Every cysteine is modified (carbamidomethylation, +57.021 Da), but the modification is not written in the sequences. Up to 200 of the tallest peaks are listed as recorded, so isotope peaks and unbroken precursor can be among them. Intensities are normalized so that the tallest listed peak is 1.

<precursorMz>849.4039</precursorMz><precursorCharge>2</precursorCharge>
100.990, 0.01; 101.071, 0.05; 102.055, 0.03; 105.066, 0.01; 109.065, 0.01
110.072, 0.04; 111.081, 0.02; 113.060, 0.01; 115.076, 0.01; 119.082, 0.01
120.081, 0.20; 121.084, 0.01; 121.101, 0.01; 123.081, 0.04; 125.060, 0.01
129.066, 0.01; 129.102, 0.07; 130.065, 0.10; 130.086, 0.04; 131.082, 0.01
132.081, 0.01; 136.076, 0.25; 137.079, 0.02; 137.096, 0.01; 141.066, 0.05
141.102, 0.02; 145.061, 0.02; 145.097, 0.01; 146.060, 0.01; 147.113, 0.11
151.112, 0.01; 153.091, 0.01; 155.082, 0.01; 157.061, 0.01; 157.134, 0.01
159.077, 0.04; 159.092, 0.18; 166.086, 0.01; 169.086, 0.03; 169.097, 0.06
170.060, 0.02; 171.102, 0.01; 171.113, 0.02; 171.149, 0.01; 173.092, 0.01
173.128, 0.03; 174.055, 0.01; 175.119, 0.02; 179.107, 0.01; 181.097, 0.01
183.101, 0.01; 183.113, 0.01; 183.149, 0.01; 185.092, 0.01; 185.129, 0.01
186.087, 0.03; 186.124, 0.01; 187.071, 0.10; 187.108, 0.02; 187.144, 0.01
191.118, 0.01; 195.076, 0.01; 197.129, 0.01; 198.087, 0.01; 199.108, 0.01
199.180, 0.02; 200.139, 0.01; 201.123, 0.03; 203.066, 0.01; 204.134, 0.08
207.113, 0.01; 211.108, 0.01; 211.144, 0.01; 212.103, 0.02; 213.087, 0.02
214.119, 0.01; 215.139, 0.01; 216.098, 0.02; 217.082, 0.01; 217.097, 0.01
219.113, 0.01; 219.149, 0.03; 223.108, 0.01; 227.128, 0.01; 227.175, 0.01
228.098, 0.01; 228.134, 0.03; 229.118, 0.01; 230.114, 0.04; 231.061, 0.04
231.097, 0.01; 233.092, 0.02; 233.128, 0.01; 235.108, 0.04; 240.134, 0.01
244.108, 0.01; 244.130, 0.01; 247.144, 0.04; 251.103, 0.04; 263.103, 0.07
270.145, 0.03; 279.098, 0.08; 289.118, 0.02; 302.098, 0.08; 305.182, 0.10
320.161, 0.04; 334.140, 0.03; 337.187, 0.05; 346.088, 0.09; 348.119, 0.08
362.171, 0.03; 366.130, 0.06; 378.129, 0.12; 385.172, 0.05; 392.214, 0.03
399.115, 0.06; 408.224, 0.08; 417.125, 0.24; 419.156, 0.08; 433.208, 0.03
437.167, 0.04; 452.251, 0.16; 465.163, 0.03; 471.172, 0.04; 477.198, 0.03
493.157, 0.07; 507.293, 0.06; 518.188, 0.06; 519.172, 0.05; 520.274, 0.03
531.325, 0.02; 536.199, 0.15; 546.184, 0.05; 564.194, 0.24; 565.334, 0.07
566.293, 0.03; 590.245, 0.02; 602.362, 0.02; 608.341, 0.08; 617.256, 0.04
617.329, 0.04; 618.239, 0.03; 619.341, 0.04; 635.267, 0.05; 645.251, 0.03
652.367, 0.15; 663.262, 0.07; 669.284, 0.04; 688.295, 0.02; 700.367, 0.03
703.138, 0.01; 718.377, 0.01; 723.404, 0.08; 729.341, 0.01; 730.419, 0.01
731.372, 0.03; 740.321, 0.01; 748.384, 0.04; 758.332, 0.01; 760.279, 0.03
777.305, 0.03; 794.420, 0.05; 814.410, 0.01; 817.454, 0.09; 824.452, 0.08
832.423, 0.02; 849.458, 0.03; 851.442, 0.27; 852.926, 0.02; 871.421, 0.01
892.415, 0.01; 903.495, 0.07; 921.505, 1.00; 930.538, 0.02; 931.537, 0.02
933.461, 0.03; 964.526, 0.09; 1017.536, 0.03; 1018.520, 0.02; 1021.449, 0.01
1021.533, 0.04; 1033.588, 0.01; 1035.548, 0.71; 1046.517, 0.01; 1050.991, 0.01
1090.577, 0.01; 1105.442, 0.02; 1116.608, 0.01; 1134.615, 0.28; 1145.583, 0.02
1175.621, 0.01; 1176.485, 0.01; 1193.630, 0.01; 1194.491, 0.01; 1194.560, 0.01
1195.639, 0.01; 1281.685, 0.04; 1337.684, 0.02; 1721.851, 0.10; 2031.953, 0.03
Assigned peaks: 147.113 y1 +K | 204.134 y2 +G | 305.182 y3 +T | 452.251 y4 +F | 565.334 y5 +L | 652.367 y6 +S | 723.404 y7 +A | 824.452 y8 +T | 921.505 y9 +P | 1035.548 y10 +N | 1134.615 y11 +V | 1281.685 y12 +F | 187.071 b2 +AD | 302.098 b3 +D | 417.125 b4 +D | 564.194 b5 +F | 663.262 b6 +V | 777.305 b7 +N | 129.102 y1-H2O | 130.086 y1-NH3 | 186.124 y2-H2O | 187.108 y2-NH3 | 903.495 y9-H2O | 1017.536 y10-H2O | 1018.520 y10-NH3 | 1116.608 y11-H2O | 399.115 b4-H2O | 546.184 b5-H2O | 645.251 b6-H2O | 760.279 b7-NH3 | 159.077 a2 | 536.199 a5 | 635.267 a6 | 145.097 int. TA-CO | 155.082 int. TA-H2O | 171.113 int. PT-CO | 173.092 int. TA | 173.128 int. SL-CO | 181.097 int. PT-H2O | 183.113 int. SL-H2O | 199.108 int. PT | 201.123 int. SL | 203.066 int. DD-CO | 212.103 int. NP | 214.119 int. VN | 219.149 int. FV-CO | 231.061 int. DD | 235.108 int. DF-CO | 247.144 int. FV | 263.103 int. DF | 270.145 int. PTA | 346.088 int. DDD | 362.171 int. DFV | 378.129 int. DDF | 477.198 int. DDFV | 493.157 int. DDDF | 617.329 int. PTASLF | 120.081 immonium F | 121.084 immonium F isotope
ID: ADDDFVNPTASLFTGK, 99%
PTMs: none
Formula: C75H112N18O27
Monoisotopic mass: 1696.7944 Da
Backbone bonds with an ion: 14 of 15
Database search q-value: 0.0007
Precursor neutral mass: 1696.793 Da

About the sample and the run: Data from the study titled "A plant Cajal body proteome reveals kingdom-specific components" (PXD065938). The origin of the sample is Nicotiana benthamiana. The sample: material: leaf; extract: streptavidin-enriched biotinylated proteins; treatment: biotin labelling; method: Q Exactive HF, top7; pooled peak list. The peptides come from proteins digested with trypsin. The software merged each recognised isotope cluster into one peak at charge 1.